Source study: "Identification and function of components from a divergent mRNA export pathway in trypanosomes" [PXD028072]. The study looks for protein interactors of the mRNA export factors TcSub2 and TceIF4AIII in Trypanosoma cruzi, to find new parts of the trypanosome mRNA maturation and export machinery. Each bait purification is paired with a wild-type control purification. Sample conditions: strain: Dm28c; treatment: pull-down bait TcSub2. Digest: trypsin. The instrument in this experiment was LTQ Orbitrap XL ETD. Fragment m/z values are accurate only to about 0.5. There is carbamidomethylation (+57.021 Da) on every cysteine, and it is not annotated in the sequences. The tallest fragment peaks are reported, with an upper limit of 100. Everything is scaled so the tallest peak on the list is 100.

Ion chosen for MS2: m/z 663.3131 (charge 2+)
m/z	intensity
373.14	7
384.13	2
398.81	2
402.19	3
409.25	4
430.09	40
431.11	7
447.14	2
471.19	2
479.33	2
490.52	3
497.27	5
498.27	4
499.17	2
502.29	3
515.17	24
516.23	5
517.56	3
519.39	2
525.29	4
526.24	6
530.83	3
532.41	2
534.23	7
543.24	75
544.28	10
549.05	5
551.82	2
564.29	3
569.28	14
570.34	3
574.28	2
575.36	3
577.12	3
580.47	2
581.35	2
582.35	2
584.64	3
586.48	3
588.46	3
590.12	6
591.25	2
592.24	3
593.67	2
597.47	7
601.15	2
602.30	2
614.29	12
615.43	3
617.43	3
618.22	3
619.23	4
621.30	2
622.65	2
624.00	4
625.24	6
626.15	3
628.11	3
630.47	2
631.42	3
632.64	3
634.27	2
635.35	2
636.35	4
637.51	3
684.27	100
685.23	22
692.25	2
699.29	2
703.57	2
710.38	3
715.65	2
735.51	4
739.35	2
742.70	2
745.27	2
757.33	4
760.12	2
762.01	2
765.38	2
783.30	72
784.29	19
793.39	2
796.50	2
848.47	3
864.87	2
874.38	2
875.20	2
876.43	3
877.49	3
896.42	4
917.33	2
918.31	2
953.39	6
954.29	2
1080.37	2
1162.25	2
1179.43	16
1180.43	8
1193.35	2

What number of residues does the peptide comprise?
11 amino acid residues.

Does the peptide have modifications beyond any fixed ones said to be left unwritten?
Yes, the peptide carries cyclisation to pyroglutamate on the N-terminus.

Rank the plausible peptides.
[Gln->pyro-Glu]-QFNGLVDCYVK (0.99)

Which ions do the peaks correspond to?
409.25 y3, 569.28 y4, 684.27 y5, 783.30 y6, 896.42 y7, 953.39 y8, 373.14 b3, 430.09 b4, 543.24 b5, 757.33 b7, 917.33 b8, 1080.37 b9, 1179.43 b10, 625.24 b6-NH3, 739.35 b7-H2O, 402.19 a4, 515.17 a5, 614.29 a6, 431.11 b4 isotope, 544.28 b5 isotope, 570.34 y4 isotope, 626.15 b6-NH3 isotope, 685.23 y5 isotope, 784.29 y6 isotope, 954.29 y8 isotope, 1180.43 b10 isotope

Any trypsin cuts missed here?
No missed cleavages.

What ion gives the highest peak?
Ion: y5. m/z: 684.27. Corresponds to the last 5 residues (DCYVK), charge 1+.